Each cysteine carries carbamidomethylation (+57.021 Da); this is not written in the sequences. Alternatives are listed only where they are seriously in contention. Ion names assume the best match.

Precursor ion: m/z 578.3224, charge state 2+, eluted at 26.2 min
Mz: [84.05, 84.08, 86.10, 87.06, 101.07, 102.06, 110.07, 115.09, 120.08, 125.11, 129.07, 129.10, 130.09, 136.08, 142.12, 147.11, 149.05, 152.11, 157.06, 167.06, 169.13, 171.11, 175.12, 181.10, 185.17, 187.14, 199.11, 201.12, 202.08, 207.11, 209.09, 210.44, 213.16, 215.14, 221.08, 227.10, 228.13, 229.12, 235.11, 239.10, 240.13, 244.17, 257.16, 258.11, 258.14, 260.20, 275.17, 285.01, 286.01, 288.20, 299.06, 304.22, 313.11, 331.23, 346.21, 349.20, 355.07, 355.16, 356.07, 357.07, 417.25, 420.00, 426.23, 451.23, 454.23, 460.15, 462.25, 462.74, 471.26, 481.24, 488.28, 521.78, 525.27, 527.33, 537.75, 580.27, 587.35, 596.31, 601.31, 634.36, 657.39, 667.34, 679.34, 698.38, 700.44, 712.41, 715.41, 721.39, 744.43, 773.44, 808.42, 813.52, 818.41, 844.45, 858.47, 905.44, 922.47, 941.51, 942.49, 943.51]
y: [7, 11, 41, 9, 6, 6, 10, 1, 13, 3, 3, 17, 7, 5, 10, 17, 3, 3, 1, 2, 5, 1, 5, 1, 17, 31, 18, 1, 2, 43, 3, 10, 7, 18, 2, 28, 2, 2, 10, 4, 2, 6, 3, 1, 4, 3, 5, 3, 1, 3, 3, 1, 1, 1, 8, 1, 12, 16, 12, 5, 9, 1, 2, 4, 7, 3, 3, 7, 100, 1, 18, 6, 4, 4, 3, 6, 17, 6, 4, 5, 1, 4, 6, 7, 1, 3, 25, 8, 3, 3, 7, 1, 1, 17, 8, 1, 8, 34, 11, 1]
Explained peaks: 471.26 y9 2+, 86.10 L/I immonium, 941.51 y9, 187.14 a2, 227.10 int. PE, 715.41 y7, 215.14 b2, 488.28 y5, 199.11 int. TP, 129.10 y1-H2O, 147.11 y1, 844.45 y8, 587.35 y6, 355.16 int. PEQ, 84.08 K-NH3 immonium, 417.25 y4, 721.39 b7-H2O, 346.21 y3, 130.09 y1-NH3, 698.38 y7-NH3, 84.05 E-H2O immonium, 454.23 int. PEQV, 462.74 y9-NH3 2+, 596.31 int. PEQVAA, 102.06 E immonium, 521.78 y10 2+, 101.07 Q immonium, 275.17 y2, 258.14 y2-NH3, 525.27 int. PEQVA, 462.25 y9-H2O 2+, 257.16 y2-H2O, 209.09 int. PE-H2O, 228.13 int. QV, 171.11 int. VA, 181.10 int. TP-H2O, 258.11 int. EQ
Candidate: LTPEQVAAAQK
Probability correct: 0.99
Mass error: +0.6 ppm
Backbone bonds with an ion: 10 of 10
Protein: Phasin (phaP1, Q0KBV4)
Protein's organism: Cupriavidus necator
Precursor neutral mass: 1154.630 Da
Residues the ladder does not order: none

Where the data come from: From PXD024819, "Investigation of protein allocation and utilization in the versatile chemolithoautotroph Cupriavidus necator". The sample was prepared from Cupriavidus necator H16. Conditions of this sample: strain: H16 (DSM 428); genome: GCA_000009285.2; material: whole cells; setting: chemostat steady state; medium: minimal medium, ammonium limitation (fructose carbon source); dilution rate: 0.20 per hour. Protein cleavage by trypsin. Fragmentation: HCD; instrument: Q Exactive HF.